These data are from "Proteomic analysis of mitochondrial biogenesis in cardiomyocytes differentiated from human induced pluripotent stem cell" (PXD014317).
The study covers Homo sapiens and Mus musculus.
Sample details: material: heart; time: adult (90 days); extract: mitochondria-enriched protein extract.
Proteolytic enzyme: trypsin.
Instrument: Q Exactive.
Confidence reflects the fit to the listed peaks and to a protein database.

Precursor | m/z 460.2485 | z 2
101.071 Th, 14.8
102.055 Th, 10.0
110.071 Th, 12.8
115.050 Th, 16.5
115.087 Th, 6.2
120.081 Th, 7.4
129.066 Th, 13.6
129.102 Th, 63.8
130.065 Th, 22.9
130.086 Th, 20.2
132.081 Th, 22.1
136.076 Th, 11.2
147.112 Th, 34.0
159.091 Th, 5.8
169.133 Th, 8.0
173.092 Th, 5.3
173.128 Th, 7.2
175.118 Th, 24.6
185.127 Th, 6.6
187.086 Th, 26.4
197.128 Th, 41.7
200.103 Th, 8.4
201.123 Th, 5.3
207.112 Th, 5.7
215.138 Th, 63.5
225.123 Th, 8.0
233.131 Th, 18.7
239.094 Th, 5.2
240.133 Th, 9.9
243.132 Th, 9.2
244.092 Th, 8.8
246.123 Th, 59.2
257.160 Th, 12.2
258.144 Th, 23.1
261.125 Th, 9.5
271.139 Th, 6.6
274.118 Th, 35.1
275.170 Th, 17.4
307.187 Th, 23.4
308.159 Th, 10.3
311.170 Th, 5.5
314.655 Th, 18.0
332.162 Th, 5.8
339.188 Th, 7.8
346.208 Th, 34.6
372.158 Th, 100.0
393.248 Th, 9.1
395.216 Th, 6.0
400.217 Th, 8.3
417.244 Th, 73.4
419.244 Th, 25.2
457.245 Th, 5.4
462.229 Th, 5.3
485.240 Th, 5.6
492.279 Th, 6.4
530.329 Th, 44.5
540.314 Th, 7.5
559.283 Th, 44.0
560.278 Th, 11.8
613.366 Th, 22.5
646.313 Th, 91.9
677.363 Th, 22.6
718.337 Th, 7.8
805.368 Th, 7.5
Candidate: EIM[Oxidation]IAAQK, probability 0.99
PTMs: oxidation on M3; Elemental formula: C39H70N10O13S; Calculated mass: 918.4845 Da; Explained intensity: 49%; Backbone bonds with an ion: 6 of 7; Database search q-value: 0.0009; Residues the ladder does not order: E1-I2
Identified fragments:
147.112  y1
275.170  y2
346.208  y3
417.244  y4
530.329  y5
677.363  y6
339.188  y6++
243.132  b2
129.102  y1-H2O
130.086  y1-NH3
257.160  y2-H2O
258.144  y2-NH3
400.217  y4-NH3
613.366  y6-CH4SO
307.187  y6-CH4SO++
225.123  b2-H2O
372.158  b3-H2O
485.240  b4-H2O
102.055  a1
215.138  a2
271.139  internal AAQ
332.162  internal M[Oxidation]IA
101.071  imm(Q)